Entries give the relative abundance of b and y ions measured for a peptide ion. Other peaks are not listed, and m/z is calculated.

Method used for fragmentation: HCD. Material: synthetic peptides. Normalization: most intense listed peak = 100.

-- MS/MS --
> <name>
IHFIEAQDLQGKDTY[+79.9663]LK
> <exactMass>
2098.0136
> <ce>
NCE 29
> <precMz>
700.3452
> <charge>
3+
Product m/z	Abund	assignment
147.113	6	y(1)
251.150	44	b(2)
260.197	3	y(2)
398.219	20	b(3)
477.738	1	b(8)(2+)
503.227	2	y(3)
511.303	3	b(4)
573.284	9	y(9)(2+)
604.274	6	y(4)
630.797	3	y(10)(2+)
640.345	4	b(5)
690.867	1	b(12)(2+)
711.382	1	b(6)
719.301	6	y(5)
730.345	13	y(12)(2+)
748.381	1	b(13)(2+)
794.866	14	y(13)(2+)
839.441	1	b(7)
847.396	3	y(6)
851.408	28	y(14)(2+)
904.418	15	y(7)
920.419	1	b(15)(2+)
924.943	100	y(15)(2+)
954.468	10	b(8)
993.472	2	y(16)(2+)
1067.552	3	b(9)
1145.560	4	y(9)
1195.611	1	b(10)
1260.587	4	y(10)

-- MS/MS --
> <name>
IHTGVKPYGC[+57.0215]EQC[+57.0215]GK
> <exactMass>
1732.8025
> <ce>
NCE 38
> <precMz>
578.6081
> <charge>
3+
Product m/z	Abund	assignment
147.113	10	y(1)
204.134	19	y(2)
251.150	100	b(2)
352.198	9	b(3)
364.165	36	y(3)
409.219	2	b(4)
492.223	12	y(4)
501.194	1	y(8)(2+)
508.288	5	b(5)
549.721	16	y(9)(2+)
613.768	15	y(10)(2+)
621.266	12	y(5)
621.800	1	b(11)(2+)
691.813	3	y(12)(2+)
742.337	11	y(13)(2+)
781.297	10	y(6)
838.318	42	y(7)
1001.382	21	y(8)
1098.434	64	y(9)
1226.529	4	y(10)

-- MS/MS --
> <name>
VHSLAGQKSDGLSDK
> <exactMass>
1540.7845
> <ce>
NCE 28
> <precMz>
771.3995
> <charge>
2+
Product m/z	Abund	assignment
237.135	100	b(2)
324.167	38	b(3)
349.172	12	y(3)
508.288	25	b(5)
519.277	38	y(5)
653.336	62	y(13)(2+)
698.347	25	b(14)(2+)
721.336	12	y(7)
721.865	75	y(14)(2+)
849.431	12	y(8)
1023.522	25	b(10)
1034.511	50	y(10)
1105.548	38	y(11)
1218.632	25	y(12)
1305.664	75	y(13)

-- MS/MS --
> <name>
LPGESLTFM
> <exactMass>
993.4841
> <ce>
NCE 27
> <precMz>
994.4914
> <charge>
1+
Product m/z	Abund	assignment
211.144	26	b(2)
268.166	14	b(3)
297.127	11	y(2)
397.208	64	b(4)
484.240	100	b(5)
597.324	68	b(6)
698.372	84	b(7)
845.440	31	b(8)

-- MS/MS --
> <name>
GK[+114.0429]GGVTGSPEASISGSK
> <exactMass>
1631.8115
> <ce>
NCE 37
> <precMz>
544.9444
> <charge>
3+
Product m/z	Abund	assignment
147.113	10	y(1)
234.145	13	y(2)
291.166	24	y(3)
300.167	15	b(2)
307.666	2	b(6)(2+)
336.177	1	b(7)(2+)
357.188	12	b(3)
378.198	65	y(4)
379.693	1	b(8)(2+)
414.210	7	b(4)
438.227	67	y(9)(2+)
481.743	2	y(10)(2+)
491.282	22	y(5)
492.741	1	b(10)(2+)
510.254	2	y(11)(2+)
513.278	18	b(5)
528.259	1	b(11)(2+)
578.314	50	y(6)
614.326	11	b(6)
649.352	100	y(7)
671.347	20	b(7)
758.379	20	b(8)
778.394	68	y(8)
875.447	59	y(9)
962.479	2	y(10)
984.474	2	b(10)
1019.500	4	y(11)

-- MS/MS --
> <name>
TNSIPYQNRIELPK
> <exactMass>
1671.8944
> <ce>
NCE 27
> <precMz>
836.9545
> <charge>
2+
Product m/z	Abund	assignment
147.113	4	y(1)
216.098	19	b(2)
244.166	56	y(2)
303.130	40	b(3)
357.250	10	y(3)
416.214	5	b(4)
486.292	3	y(4)
629.351	53	y(10)(2+)
658.833	4	b(11)(2+)
685.893	7	y(11)(2+)
869.520	2	y(7)
997.579	3	y(8)
1160.642	5	y(9)
1187.617	3	b(10)
1257.695	100	y(10)
1316.659	17	b(11)
1429.743	45	b(12)
1457.811	2	y(12)

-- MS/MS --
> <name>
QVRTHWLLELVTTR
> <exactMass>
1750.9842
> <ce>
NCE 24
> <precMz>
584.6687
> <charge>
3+
Product m/z	Abund	assignment
175.119	5	y(1)
276.167	5	y(2)
311.675	3	b(5)(2+)
377.214	19	y(3)
404.714	73	b(6)(2+)
416.250	3	y(7)(2+)
461.256	100	b(7)(2+)
476.283	38	y(4)
517.798	62	b(8)(2+)
565.832	3	y(9)(2+)
582.320	79	b(9)(2+)
589.367	56	y(5)
622.342	46	b(5)
638.862	38	b(10)(2+)
688.396	8	b(11)(2+)
718.409	71	y(6)
808.421	3	b(6)
831.493	87	y(7)
921.505	8	b(7)
944.578	32	y(8)

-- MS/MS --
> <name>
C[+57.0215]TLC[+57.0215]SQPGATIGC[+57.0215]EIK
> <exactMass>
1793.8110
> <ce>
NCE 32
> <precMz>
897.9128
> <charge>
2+
Product m/z	Abund	assignment
147.113	4	y(1)
260.197	5	y(2)
262.086	23	b(2)
375.170	21	b(3)
389.239	2	y(3)
523.271	2	y(10)(2+)
535.200	9	b(4)
549.270	5	y(4)
606.292	25	y(5)
622.232	2	b(5)
719.376	9	y(6)
750.291	3	b(6)
820.423	12	y(7)
891.460	5	y(8)
948.482	8	y(9)
1045.535	100	y(10)
1173.593	3	y(11)
1260.625	14	y(12)
1420.656	11	y(13)
1533.740	3	y(14)

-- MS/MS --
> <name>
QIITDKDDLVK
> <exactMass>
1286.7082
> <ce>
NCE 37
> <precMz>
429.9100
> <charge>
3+
Product m/z	Abund	assignment
147.113	100	y(1)
242.150	5	b(2)
246.181	36	y(2)
359.211	13	y(6)(2+)
359.265	20	y(3)
407.719	1	b(7)(2+)
416.724	16	y(7)(2+)
467.248	27	y(8)(2+)
474.292	18	y(4)
523.790	2	y(9)(2+)
571.309	13	b(5)
589.319	33	y(5)
699.404	1	b(6)
717.414	20	y(6)
814.430	1	b(7)
832.441	13	y(7)
933.489	13	y(8)

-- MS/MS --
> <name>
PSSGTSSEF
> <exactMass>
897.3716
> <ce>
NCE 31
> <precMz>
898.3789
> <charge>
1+
Product m/z	Abund	assignment
185.092	78	b(2)
272.124	45	b(3)
295.129	14	y(2)
329.146	59	b(4)
382.161	14	y(3)
430.193	100	b(5)
469.193	29	y(4)
517.225	43	b(6)
570.241	12	y(5)
604.257	33	b(7)
627.262	18	y(6)
714.294	37	y(7)
733.300	98	b(8)
801.326	14	y(8)

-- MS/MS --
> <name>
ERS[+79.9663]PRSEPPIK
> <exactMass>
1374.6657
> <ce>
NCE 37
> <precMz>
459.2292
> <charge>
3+
Product m/z	Abund	assignment
147.113	100	y(1)
260.197	8	y(2)
286.151	20	b(2)
353.655	9	b(5)(2+)
357.250	16	y(3)
397.171	13	b(6)(2+)
454.302	42	y(4)
461.693	96	b(7)(2+)
462.269	49	y(8)(2+)
510.219	46	b(8)(2+)
558.745	7	b(9)(2+)
670.377	6	y(6)
922.378	8	b(7)

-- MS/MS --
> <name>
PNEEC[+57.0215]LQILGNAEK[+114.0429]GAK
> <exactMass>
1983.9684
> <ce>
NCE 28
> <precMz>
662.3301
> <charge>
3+
Product m/z	Abund	assignment
147.113	10	y(1)
212.103	13	b(2)
218.150	3	y(2)
275.171	18	y(3)
341.146	18	b(3)
359.198	2	y(6)(2+)
416.220	6	y(7)(2+)
444.730	8	y(8)(2+)
470.188	27	b(4)
501.272	14	y(9)(2+)
517.309	25	y(4)
557.814	2	y(10)(2+)
630.219	59	b(5)
646.352	20	y(5)
717.389	19	y(6)
743.303	26	b(6)
831.432	23	y(7)
871.361	53	b(7)
888.453	100	y(8)
984.445	20	b(8)
1001.537	39	y(9)
1114.621	10	y(10)